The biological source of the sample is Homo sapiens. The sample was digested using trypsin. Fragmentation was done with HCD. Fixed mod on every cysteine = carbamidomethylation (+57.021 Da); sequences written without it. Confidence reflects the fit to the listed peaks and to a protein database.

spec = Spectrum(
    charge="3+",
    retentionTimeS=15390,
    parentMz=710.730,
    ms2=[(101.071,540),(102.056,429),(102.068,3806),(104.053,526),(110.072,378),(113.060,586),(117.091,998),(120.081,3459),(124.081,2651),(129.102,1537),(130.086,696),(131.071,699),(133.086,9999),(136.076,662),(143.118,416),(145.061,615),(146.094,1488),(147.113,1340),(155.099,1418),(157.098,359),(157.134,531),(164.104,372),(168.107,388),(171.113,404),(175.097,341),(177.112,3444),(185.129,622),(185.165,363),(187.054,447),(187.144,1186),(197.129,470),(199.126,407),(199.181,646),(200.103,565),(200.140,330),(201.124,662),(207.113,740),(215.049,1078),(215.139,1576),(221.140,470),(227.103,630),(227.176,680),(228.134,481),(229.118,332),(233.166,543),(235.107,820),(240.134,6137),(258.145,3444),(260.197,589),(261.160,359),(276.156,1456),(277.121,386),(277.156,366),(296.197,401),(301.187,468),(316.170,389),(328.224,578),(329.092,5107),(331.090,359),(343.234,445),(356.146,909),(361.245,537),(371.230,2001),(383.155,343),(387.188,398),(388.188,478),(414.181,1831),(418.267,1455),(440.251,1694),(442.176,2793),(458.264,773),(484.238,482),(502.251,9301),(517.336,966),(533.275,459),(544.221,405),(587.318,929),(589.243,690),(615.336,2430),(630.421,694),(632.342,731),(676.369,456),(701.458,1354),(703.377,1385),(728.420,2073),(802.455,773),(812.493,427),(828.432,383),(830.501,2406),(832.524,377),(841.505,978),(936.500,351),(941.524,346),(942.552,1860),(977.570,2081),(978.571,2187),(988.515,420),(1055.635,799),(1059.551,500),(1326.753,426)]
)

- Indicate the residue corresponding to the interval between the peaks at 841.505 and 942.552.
  The gap amounts to 101.047; the matching residue is threonine (T) at residue mass 101.048.

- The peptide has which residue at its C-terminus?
  Residue: lysine (K).

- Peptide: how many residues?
  Residue count: 19.

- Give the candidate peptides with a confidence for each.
  (carb)-TLLSFAQGDVITLLIPEEK
How sure: 0.99
Other candidates: none in contention

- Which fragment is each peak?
  y1 (147.11), y2 (276.16), y4 (502.25), y5 (615.34), y6 (728.42), y7 (841.51), y8 (942.55), y9 (1055.64), y12 (1326.75), b1 (145.06), b2 (258.15), b3 (371.23), b4 (458.26), b6 (676.37), y1-H2O (129.10), y1-NH3 (130.09), y3-H2O (387.19), y4-H2O (484.24), b2-H2O (240.13), b4-H2O (440.25), b5-H2O (587.32), a3 (343.23), int(ITL) (328.22), int(PEE) (356.15), immonium Q (101.07), immonium E (102.06), immonium F (120.08)